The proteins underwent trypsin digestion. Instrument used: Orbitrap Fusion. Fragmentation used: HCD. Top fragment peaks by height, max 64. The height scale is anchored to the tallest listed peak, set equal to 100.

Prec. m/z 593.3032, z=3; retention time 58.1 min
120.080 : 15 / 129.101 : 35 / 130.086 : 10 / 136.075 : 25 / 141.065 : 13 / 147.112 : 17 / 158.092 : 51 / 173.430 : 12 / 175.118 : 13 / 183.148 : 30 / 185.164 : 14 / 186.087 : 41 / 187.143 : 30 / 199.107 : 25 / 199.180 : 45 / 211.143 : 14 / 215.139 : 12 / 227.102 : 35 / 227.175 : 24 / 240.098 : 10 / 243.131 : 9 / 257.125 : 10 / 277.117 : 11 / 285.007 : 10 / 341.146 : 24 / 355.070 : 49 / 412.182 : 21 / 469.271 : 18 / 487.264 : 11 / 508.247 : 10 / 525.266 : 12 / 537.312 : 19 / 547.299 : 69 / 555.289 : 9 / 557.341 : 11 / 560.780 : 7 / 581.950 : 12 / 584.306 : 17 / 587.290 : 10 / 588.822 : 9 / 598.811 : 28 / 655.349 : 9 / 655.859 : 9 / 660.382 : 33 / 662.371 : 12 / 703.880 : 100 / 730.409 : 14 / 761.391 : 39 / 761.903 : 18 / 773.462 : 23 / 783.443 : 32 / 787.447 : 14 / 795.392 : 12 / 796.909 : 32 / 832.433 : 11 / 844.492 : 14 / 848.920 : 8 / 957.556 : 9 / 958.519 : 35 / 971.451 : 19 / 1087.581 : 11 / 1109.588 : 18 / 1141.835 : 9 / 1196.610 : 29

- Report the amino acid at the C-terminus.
  Lysine (K)

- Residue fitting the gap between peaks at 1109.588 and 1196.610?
  It works out to 87.022, which fits serine (S) (residue mass 87.032).

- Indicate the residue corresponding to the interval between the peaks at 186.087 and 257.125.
  The spacing comes out at 71.038. That corresponds to alanine (A), residue mass 71.037.

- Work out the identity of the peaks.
  147.112 [y1]; 662.371 [y6]; 469.271 [y8(2+)]; 1109.588 [y10]; 555.289 [y10(2+)]; 1196.610 [y11]; 598.811 [y11(2+)]; 655.349 [y12(2+)]; 703.880 [y13(2+)]; 761.391 [y14(2+)]; 796.909 [y15(2+)]; 832.433 [y16(2+)]; 186.087 [b2]; 257.125 [b3]; 129.101 [y1-H2O]; 130.086 [y1-NH3]; 240.098 [b3-NH3]; 158.092 [a2]; 587.290 [parent-H2O(3+)]; 120.080 [imm(F)]

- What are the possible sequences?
  NAADPISGDFKEISSVK (0.99)

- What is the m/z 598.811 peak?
  The peak at m/z 598.811 is the ion y11(2+), which here means the last 11 residues (SGDFKEISSVK), charge 2+.

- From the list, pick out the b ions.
  b2 and b3.

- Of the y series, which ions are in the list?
  y1, y6, y8, y10, y11, y12, y13, y14, y15 and y16.